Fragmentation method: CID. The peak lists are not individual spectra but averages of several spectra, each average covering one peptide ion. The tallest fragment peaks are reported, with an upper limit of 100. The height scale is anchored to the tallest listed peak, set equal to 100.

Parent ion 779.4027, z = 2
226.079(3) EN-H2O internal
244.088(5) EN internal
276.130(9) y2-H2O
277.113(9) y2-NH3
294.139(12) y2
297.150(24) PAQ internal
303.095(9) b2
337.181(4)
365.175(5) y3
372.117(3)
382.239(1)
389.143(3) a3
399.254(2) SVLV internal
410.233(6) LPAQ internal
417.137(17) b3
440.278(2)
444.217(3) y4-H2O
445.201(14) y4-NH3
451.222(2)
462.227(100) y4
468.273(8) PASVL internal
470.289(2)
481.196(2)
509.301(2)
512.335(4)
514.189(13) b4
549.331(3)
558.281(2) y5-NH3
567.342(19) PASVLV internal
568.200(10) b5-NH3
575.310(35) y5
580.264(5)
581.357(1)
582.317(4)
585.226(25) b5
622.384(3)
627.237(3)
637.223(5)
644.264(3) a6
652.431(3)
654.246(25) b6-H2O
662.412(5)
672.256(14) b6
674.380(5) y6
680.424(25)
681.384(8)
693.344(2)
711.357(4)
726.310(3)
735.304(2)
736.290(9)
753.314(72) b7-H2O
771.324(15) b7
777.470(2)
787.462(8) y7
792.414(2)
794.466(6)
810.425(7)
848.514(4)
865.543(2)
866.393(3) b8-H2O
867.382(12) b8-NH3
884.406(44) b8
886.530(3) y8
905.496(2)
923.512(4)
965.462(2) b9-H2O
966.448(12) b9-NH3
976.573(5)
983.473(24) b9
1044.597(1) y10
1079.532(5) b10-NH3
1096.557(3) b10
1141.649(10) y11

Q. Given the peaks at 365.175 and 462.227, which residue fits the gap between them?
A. Between the peaks lies a gap of 97.052, matching proline (P), for which the residue mass is 97.053.

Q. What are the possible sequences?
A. (ac)-MENPASVLVLPAQF, confident, 99%

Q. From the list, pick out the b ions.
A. b2, b3, b4, b5, b6, b7, b8, b9 and b10.

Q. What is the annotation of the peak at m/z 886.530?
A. The identity of the m/z 886.530 peak is y8: the last 8 residues (VLVLPAQF), charge 1+.